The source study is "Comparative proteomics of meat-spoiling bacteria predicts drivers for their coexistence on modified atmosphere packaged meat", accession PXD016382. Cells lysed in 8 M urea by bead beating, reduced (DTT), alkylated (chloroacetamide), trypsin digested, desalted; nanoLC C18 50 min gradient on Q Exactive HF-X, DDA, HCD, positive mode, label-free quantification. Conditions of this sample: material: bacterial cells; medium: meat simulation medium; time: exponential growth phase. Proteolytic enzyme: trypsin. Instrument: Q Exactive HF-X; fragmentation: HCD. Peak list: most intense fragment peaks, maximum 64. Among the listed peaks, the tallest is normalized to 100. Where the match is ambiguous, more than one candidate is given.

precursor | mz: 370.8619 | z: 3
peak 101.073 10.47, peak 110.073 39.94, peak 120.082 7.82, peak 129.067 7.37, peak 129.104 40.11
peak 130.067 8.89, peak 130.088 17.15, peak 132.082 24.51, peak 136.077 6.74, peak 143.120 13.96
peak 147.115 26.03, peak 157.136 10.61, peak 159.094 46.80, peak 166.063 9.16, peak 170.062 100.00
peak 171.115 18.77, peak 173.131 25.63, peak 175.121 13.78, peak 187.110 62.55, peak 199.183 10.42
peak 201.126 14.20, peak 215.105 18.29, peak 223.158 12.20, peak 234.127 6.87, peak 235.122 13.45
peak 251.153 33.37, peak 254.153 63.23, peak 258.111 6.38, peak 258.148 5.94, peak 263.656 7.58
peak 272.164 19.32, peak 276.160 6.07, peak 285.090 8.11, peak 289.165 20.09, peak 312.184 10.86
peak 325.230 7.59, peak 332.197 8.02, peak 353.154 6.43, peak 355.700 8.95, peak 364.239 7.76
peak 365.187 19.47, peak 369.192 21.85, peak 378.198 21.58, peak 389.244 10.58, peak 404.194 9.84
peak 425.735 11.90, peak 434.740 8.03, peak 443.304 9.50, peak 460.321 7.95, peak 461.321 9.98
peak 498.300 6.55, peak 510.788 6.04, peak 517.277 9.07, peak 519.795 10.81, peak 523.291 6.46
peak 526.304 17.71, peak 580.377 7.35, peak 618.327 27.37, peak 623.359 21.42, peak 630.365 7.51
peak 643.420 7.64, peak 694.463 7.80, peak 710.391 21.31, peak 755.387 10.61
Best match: WDVSPHIEK
Chance of being right: 99%
Mods: none
Precursor mass error: +12.0 ppm
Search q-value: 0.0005
Precursor neutral mass: 1109.564 Da
Labelled peaks: 110.07: imm. H, 129.10: y1-H2O, 130.09: y1-NH3, 147.12: y1, 159.09: imm. W, 258.15: y2-H2O, 263.66: y4²⁺, 276.16: y2, 312.18: y5²⁺, 355.70: y6²⁺, 365.19: prec-NH3³⁺, 389.24: y3, 526.30: y4, 623.36: y5, 710.39: y6
Likely also present: AGILHTIDGGR, 3+, precursor 370.55. Ions: 129.07: b2, 175.12: y1, 289.17: y3, 404.19: y4, 517.28: y5, 618.33: y6, 755.39: y7